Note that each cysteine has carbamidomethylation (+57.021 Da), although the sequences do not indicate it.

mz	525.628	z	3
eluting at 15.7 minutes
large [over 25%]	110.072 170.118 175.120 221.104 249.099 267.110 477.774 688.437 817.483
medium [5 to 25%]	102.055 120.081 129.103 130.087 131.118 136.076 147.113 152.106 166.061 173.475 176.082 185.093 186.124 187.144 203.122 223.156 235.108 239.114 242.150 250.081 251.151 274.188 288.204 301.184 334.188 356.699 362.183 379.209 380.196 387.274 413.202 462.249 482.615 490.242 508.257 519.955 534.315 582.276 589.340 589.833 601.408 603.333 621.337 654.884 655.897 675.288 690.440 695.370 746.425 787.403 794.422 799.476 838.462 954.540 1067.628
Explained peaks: 102.055 is a1 | 110.072 is Imm-H | 175.120 is y1 | 223.156 is int. HI-CO | 239.114 is a2 | 242.150 is int. IQ | 249.099 is b2-H2O | 251.151 is int. HI | 267.110 is b2 | 274.188 is y2 | 362.183 is b3-H2O | 379.209 is int. HIQ | 380.196 is b3 | 387.274 is y3 | 477.774 is y7^2 | 482.615 is y11^3 | 490.242 is b4-H2O | 508.257 is b4 | 519.955 is prec-NH3^3 | 534.315 is y8^2 | 589.340 is y9-H2O^2 | 589.833 is y9-NH3^2 | 601.408 is y4 | 603.333 is b5-H2O | 621.337 is b5 | 654.884 is y10^2 | 688.437 is y5 | 799.476 is y6-H2O | 817.483 is y6 | 954.540 is y7 | 1067.628 is y8
Proposed sequence: EHIQLHESK[hydroxyisobutyryl]IVR
Estimated probability: 90%
Chemical formula: C69H115N21O21 | Matched intensity: 66% | Precursor neutral mass: 1573.862 Da | Order not shown by the fragments: none

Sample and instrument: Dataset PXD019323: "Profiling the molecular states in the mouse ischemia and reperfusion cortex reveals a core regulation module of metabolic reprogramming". Origin (species): Mus musculus. Proteolysis was carried out with trypsin. Instrument and fragmentation method: Q Exactive Plus, HCD.